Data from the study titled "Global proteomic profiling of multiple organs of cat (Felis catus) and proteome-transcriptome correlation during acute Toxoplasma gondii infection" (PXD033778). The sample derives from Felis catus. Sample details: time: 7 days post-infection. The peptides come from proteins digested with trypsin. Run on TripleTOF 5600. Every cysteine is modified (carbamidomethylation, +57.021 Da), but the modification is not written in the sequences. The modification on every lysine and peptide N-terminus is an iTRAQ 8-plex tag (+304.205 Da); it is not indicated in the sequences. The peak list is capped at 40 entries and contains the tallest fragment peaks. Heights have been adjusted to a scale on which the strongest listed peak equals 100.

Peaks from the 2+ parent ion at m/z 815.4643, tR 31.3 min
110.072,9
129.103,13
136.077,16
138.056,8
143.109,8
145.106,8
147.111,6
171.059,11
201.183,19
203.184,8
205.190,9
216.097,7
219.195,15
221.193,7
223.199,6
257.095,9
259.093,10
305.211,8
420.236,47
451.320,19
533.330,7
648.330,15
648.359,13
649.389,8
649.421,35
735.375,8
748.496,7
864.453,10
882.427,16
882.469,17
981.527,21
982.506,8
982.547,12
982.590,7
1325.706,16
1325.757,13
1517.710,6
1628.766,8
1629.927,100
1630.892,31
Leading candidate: DIDSFVPTK
ID confidence: high, 99%
Monoisotopic mass: 1628.9235 Da | Explained intensity: 29% | Bond coverage: 7 of 8 | Observed mass: 1628.914 Da | Order not fixed by the main ion series: P7-T8
Peak annotations: 420.24 is b1; 649.42 is y3; 981.53 is b6; 451.32 is y1; 648.36 is b3; 864.45 is b5-H2O; 735.38 is b4; 533.33 is b2; 982.59 is y6; 748.50 is y4